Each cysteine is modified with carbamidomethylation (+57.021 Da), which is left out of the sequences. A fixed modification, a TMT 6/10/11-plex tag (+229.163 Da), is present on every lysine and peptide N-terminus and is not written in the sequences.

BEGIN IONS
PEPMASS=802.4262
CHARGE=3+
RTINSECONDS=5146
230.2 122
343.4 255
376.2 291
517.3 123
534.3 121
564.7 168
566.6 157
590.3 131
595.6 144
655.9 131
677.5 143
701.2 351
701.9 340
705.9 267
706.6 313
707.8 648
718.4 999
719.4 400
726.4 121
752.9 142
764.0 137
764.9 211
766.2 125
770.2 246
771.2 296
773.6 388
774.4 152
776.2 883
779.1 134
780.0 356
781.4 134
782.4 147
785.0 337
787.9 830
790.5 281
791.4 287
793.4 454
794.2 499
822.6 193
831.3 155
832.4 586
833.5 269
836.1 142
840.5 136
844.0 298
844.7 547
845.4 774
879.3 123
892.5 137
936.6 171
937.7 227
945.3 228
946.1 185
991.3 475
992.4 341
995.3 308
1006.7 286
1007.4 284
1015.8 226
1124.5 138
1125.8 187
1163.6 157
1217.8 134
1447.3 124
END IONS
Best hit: FNSVVTNPQGHYNPSTGK (confident, 99%)
Modifications: only the fixed ones
Molecular formula: C101[13C]8H167N27[15N]2O32
Monoisotopic mass: 2404.2541 Da
Precursor error: +1.1 ppm
Share of listed intensity explained: 44%
Bond coverage: 10 of 17
Measured neutral mass: 2404.257 Da
Interpreted peaks: y1 = 376.2, y3 = 534.3, y8++ = 566.6, y9++ = 595.6, b11++ = 705.9, y11++ = 707.8, y5 = 718.4, y5 13C = 719.4, y12++ = 764.9, b5 = 776.2, b12++ = 787.9, y6 = 832.4, y6 13C = 833.5, b13++ = 844.7, b15++ = 936.6, b7 = 991.3, b7 13C = 992.4, y7 = 995.3, b17++ = 1015.8

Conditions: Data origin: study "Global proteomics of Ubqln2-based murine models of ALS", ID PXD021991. Species listed for the study: Homo sapiens and Mus musculus. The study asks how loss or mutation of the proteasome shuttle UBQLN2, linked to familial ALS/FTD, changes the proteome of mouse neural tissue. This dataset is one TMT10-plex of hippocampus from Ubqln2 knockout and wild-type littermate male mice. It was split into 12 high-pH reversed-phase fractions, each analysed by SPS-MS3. Sample conditions: material: hippocampus; tmt channels: Ubqln2 knockout and wild type littermates mixed; method: TMT10-plex SPS-MS3, Orbitrap Fusion; fraction: 10. The digesting enzyme was trypsin. Fragmentation | CID. Fragments were measured at unit resolution, so match them within 0.5 m/z.